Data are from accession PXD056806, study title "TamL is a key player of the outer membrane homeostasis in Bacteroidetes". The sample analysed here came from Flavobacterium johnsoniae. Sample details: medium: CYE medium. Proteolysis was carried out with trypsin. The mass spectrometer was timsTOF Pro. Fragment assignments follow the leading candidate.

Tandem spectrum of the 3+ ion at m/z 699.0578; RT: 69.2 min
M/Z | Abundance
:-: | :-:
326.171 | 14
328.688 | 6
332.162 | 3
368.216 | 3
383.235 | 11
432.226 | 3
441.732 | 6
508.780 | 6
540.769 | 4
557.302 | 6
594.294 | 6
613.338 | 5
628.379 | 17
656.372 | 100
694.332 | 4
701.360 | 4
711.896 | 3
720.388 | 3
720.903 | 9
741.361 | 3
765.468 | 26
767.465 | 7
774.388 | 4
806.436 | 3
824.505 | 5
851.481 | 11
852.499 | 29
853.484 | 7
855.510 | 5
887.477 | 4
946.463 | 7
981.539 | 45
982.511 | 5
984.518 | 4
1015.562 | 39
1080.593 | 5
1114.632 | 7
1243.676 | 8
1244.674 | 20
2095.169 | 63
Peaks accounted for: 765.468 is y6; 383.235 is y6^2; 1015.562 is y8; 1114.632 is y9; 720.388 is y12^2; 557.302 is b5; 656.372 is b6; 328.688 is b6^2; 852.499 is b8; 981.539 is b9; 1080.593 is b10; 1243.676 is b11; 711.896 is y12-NH3^2; 368.216 is b7-H2O^2; 613.338 is b11-H2O^2; 628.379 is a6; 2095.169 is precursor; 326.171 is int(PVE)
Plausible peptides:
#1 RLESAVPVEVYSPVFFKK | fairly high
PTMs: none; Monoisotopic mass: 2094.1514 Da; Mass error: +0.1 ppm; Share of listed intensity explained: 75%; Cleavages seen: 7 of 17; From protein: TonB-dependent receptor, plug (Fjoh_0928, A5FLE9); Order not shown by the fragments: R1-A5, P7-V8, P13-K18